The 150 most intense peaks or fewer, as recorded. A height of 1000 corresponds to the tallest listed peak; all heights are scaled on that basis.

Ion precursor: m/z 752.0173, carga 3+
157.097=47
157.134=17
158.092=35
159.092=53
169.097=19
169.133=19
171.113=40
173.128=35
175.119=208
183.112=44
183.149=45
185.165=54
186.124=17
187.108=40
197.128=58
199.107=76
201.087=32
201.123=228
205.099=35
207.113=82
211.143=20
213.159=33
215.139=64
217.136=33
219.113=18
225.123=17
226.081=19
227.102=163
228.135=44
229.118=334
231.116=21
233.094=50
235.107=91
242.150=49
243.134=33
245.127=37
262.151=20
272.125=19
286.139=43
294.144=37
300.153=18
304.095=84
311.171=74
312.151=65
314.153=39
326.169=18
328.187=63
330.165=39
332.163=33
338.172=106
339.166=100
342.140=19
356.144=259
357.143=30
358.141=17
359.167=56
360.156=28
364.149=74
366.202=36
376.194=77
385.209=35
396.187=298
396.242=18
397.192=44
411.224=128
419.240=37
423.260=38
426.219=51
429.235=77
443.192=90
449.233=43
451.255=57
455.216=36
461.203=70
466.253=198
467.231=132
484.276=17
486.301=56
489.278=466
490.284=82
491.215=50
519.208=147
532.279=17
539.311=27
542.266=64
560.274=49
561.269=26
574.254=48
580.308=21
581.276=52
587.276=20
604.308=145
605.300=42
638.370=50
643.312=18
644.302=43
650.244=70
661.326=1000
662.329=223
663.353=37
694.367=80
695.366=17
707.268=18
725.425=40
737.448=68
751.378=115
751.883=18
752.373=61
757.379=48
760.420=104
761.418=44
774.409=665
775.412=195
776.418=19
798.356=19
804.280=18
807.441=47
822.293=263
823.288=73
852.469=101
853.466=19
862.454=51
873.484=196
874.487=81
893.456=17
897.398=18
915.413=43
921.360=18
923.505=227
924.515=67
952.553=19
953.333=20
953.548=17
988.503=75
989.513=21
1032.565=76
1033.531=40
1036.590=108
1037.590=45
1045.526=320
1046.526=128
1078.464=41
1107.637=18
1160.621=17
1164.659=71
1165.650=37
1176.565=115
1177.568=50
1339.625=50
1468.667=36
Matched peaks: 158.092 -> y1-NH3+; 171.113 -> int IG; 175.119 -> y1+; 185.165 -> int VI-CO; 199.107 -> int PE-CO; 201.123 -> a2+; 205.099 -> int TM-CO; 213.159 -> int VI; 227.102 -> int PE; 228.135 -> int IN; 229.118 -> b2+; 233.094 -> int TM; 245.127 -> y2-NH3+; 262.151 -> y2+; 272.125 -> int GDV; 286.139 -> int IGD; 294.144 -> y5-NH3++; 304.095 -> int MGD; 314.153 -> int VTM-H2O; 328.187 -> b3+; 330.165 -> int EVT; 332.163 -> int VTM; 356.144 -> int PEE; 358.141 -> int MPE; 359.167 -> y3-NH3+; 376.194 -> y3+; 385.209 -> int GDVI; 411.224 -> b4-H2O+; 429.235 -> b4+; 461.203 -> int EVTM; 489.278 -> y4+; 490.284 -> y4+ iso1; 519.208 -> int PEEY; 532.279 -> a5+; 542.266 -> b5-H2O+; 560.274 -> b5+; 587.276 -> y5-NH3+; 604.308 -> y5+; 643.312 -> y6-H2O+; 644.302 -> y6-NH3+; 650.244 -> int PEEYM; 661.326 -> y6+; 662.329 -> y6+ iso1; 707.268 -> int PEEYMG; 757.379 -> y7-NH3+; 774.409 -> y7+; 775.412 -> y7+ iso1; 776.418 -> y7+ iso2; 873.484 -> y8+; 874.487 -> y8+ iso1; 897.398 -> b8-H2O+; 915.413 -> b8+; 988.503 -> y9+; 989.513 -> y9+ iso1; 1045.526 -> y10+; 1046.526 -> y10+ iso1; 1176.565 -> y11+; 1177.568 -> y11+ iso1; 1339.625 -> y12+; 1468.667 -> y13+
Peptide candidates: {"VEVTMPEEYMGDVIGDINSR": "99%"}
Chemical formula: C95H152N24O35S2
Mass error: +0.3 ppm
Precursor neutral mass: 2253.030 Da
Order not fixed by the main ion series: V1-E2, P6-E7

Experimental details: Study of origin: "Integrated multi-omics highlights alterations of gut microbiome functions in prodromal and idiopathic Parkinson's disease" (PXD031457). Experimental condition: organism: human gut metagenome; material: feces. Digestion enzyme: trypsin. Measured on Q Exactive HF.